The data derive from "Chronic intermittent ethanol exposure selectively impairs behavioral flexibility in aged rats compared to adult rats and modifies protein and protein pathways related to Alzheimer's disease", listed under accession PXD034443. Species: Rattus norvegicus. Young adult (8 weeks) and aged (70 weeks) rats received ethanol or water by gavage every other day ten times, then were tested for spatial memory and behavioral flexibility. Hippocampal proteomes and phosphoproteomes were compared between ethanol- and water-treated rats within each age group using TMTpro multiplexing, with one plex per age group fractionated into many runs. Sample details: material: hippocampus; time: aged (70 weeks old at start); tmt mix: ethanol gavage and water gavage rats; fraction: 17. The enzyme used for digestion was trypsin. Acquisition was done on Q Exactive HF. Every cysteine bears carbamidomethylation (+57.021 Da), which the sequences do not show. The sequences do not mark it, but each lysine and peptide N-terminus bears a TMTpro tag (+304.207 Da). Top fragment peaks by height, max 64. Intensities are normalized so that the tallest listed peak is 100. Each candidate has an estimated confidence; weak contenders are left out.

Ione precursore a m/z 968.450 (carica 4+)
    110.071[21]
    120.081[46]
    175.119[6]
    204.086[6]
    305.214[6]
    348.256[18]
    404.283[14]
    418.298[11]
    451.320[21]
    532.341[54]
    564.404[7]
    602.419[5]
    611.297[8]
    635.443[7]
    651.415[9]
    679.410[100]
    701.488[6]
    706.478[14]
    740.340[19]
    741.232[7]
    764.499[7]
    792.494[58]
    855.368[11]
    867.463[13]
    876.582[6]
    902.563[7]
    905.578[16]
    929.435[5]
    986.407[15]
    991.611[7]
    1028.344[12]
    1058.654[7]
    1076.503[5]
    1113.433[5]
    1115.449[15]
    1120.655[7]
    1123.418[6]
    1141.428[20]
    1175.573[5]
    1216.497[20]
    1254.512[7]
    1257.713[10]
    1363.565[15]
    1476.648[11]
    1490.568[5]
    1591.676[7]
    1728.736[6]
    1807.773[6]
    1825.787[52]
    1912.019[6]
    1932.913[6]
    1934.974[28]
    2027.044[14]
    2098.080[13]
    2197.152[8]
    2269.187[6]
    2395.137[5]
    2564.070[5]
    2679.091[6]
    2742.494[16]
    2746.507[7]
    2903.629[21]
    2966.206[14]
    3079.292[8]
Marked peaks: {"y1": 175.12, "y4": 611.30, "y5": 740.34, "y6": 855.37, "y7": 986.41, "y8": 1115.45, "y9": 1216.50, "y10": 1363.57, "y11": 1476.65, "y12": 1591.68, "y13": 1728.74, "y14": 1825.79, "y20": 2564.07, "y21": 2679.09, "y24": 2966.21, "y25": 3079.29, "b1": 404.28, "b2": 532.34, "b3": 679.41, "b4": 792.49, "b5": 905.58, "b14": 1932.91, "b18": 2395.14, "y14-H2O": 1807.77, "a3": 651.42, "a4": 764.50, "H immonium": 110.07, "F immonium": 120.08, "tag ion": 305.21}
Peptide candidates:
#1 VQFILGTEDDDEEHIPHDLFTEMDELCYR 0.99
Mods: only the fixed ones | Theoretical neutral mass: 3869.7725 Da | Bonds covered: 20 of 28 | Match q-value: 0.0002 | Source protein: Sodium bicarbonate cotransporter 3 (Slc4a7, Q9R1N3)